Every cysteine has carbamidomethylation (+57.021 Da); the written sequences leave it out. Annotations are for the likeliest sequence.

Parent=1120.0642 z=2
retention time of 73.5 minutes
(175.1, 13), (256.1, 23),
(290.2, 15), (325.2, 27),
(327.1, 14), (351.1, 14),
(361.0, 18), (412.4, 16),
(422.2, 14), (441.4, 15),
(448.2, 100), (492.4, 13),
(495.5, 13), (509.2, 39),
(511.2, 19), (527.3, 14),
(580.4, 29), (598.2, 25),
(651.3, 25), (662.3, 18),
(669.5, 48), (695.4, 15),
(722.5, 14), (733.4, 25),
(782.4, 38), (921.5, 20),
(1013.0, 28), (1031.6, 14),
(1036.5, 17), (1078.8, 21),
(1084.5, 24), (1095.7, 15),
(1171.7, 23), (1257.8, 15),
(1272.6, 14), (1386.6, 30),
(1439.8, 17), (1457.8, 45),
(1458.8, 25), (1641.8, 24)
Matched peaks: 175.1 y1, 256.1 b3, 290.2 y2, 327.1 b4, 361.0 y3, 448.2 y4, 509.2 b6-H2O, 527.3 b6, 580.4 b7-H2O, 598.2 b7, 651.3 b8-H2O, 662.3 y6, 669.5 b8, 733.4 y7, 782.4 b9, 921.5 y9, 1084.5 y10, 1171.7 y11, 1272.6 y12, 1386.6 y13, 1457.8 y14, 1458.8 y14 13C, 1641.8 y16
Putative peptide: ASPASLAALANTSYSTATISADR - secure
Modified residues: none | Precursor error: +0.5 ppm | Matched intensity: 69% | Measured neutral mass: 2238.114 Da | Order not shown by the fragments: A1-P3, S5-L6, S15-T16, T18-I19

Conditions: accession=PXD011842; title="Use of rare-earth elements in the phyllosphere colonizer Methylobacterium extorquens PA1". The origin of the sample is Methylorubrum extorquens PA1. Conditions of this sample: strain: PA1; material: bacterial cells. Digested with trypsin. The measurements used Orbitrap Fusion as the mass spectrometer and HCD for fragmentation. Fragment tolerance: 0.5 m/z.